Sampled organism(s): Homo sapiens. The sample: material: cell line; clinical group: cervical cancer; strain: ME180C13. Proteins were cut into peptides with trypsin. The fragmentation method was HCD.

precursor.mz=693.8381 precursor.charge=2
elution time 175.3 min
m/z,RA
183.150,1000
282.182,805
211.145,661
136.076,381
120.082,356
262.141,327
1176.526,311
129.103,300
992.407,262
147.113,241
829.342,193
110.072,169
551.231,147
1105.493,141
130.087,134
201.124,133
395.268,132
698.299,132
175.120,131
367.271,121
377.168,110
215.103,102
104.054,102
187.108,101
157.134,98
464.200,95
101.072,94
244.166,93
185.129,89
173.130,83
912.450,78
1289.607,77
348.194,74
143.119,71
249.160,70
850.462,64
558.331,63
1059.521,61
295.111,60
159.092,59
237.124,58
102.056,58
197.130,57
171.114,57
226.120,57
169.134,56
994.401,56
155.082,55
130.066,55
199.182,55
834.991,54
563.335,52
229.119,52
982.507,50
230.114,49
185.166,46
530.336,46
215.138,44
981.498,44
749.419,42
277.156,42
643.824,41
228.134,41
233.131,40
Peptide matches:
- PLALYMFSSN(deam)DK (prob. 0.99)
Formula: C63H95N13O20S | Backbone bonds with an ion: 11 of 11 | Protein match: Aldehyde dehydrogenase, dimeric NADP-preferring (ALDH3A1, P30838) | Protein positions: 361-372 | Organism: Homo sapiens | Precursor neutral mass: 1385.662 Da | Order not fixed by the main ion series: none
Fragment assignments:
a(2) 183.150
b(3) 282.182
b(2) 211.145
imm. Y 136.076
imm. F 120.082
y(2) 262.141
y(10) 1176.526
y(1)-18 129.103
y(8) 992.407
y(1) 147.113
y(7) 829.342
y(5) 551.231
y(9) 1105.493
y(1)-17 130.087
b(4) 395.268
y(6) 698.299
a(4) 367.271
y(3) 377.168
imm. M 104.054
int(LA-28) 157.134
y(4) 464.200
int(LA) 185.129
y(11) 1289.607
int(ALY) 348.194
int(LY-28) 249.160
b(5) 558.331
int(YM) 295.111
a(5) 530.336
int(LY) 277.156